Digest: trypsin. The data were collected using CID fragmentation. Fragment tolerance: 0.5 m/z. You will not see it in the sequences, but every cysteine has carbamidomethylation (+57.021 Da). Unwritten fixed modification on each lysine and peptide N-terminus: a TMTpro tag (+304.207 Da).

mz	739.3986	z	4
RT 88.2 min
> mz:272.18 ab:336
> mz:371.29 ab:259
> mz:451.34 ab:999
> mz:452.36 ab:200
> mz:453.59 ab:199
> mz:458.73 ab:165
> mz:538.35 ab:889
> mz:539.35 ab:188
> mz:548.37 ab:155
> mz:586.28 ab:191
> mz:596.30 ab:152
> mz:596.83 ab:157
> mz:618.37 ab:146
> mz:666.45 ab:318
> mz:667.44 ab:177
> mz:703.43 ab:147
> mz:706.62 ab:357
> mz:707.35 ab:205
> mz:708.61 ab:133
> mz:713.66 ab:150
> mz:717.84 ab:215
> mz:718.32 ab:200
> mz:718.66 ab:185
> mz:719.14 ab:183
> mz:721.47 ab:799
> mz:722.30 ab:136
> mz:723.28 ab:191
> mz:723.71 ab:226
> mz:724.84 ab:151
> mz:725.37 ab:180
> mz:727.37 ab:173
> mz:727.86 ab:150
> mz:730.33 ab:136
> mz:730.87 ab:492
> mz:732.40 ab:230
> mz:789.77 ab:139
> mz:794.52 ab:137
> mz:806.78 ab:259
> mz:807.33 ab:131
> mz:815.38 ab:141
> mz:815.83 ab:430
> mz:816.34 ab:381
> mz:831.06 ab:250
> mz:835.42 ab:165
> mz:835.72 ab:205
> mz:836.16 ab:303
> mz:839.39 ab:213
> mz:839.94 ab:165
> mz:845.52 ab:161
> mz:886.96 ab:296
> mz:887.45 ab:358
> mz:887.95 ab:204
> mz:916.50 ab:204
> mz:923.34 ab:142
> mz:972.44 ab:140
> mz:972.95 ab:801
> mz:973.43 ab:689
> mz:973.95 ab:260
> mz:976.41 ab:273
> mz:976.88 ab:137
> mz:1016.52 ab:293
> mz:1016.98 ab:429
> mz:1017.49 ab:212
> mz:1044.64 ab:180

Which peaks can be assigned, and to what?
451.34 = y1 | 538.35 = y2 | 666.45 = y3 | 794.52 = y4 | 923.34 = y5 | 618.37 = b3 | 732.40 = b4 | 845.52 = b5 | 916.50 = b6 | 1044.64 = b7 | 839.39 = b12++ | 1016.98 = b15++ | 452.36 = y1 isotope | 539.35 = y2 isotope | 667.44 = y3 isotope

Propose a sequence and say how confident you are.
EALNLAQM[Oxidation]QEQTLQLEQQSK
Probability correct: 0.99

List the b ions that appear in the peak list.
b3, b4, b5, b6, b7, b12 and b15.

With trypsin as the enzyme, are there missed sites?
None present.

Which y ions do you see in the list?
y1, y2, y3, y4 and y5.